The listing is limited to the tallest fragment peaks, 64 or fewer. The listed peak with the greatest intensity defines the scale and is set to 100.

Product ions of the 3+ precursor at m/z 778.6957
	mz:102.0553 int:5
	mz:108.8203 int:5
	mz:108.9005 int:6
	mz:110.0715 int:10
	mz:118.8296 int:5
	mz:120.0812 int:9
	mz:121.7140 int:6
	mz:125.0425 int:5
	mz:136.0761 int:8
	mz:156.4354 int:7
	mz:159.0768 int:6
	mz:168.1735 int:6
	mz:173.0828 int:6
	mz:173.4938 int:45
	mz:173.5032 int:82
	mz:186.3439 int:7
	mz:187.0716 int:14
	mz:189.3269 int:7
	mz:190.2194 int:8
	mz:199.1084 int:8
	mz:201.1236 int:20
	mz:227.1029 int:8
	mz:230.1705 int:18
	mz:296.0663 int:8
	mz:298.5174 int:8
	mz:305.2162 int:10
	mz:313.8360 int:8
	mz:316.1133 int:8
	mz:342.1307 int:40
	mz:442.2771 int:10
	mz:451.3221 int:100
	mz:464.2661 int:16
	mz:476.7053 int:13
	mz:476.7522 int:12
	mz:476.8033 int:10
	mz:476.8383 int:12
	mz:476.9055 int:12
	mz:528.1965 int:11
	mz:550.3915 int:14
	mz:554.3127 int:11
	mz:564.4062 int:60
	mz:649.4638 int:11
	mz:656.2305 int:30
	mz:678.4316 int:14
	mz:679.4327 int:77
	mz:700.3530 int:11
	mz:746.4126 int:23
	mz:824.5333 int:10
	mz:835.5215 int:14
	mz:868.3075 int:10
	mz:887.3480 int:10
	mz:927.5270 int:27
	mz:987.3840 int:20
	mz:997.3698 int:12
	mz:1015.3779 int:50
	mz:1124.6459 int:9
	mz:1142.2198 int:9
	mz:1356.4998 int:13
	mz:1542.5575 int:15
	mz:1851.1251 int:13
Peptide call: DGSGDSHPDFPEDADIDLK[TMTpro]
Match probability: 0.90
Also possible: none
PTMs: a TMTpro tag on K19
Elemental formula: C93[13C]7H149N23[15N]2O39
Mass error: +1.4 ppm
Backbone bonds with an ion: 8 of 18
Protein: Peptidyl-prolyl cis-trans isomerase D (Ppid, Q9CR16)
Taxon: Mus musculus
Measured neutral mass: 2333.065 Da
Order taken from the database: D1-H7, P8-D9, P11-D13, A14-D15
Ion assignments:
102.06: E immonium
110.07: H immonium
120.08: F immonium
305.22: tag ion
316.11: EDA internal
342.13: PED internal
451.32: y1
528.20: PEDAD internal
564.41: y2
656.23: b7
679.43: y3
868.31: b9
987.38: a10
997.37: b10-H2O
1015.38: b10
1356.50: b13
1542.56: b15

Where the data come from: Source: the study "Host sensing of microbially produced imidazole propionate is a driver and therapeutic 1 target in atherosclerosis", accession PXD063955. The biological source of the sample is Mus musculus. The study tests whether the microbial metabolite imidazole propionate (ImP) drives atherosclerosis through the imidazoline-1 receptor in myeloid cells. Mouse bone marrow-derived macrophages and embryonic fibroblasts were treated in vitro with or without ImP (10 µM), with or without the receptor antagonist AGN192403, for 3 h, then analysed by proteomics and phosphoproteomics. Proteins were digested with trypsin. Peptides were fragmented with HCD and the spectra were recorded on Orbitrap Fusion.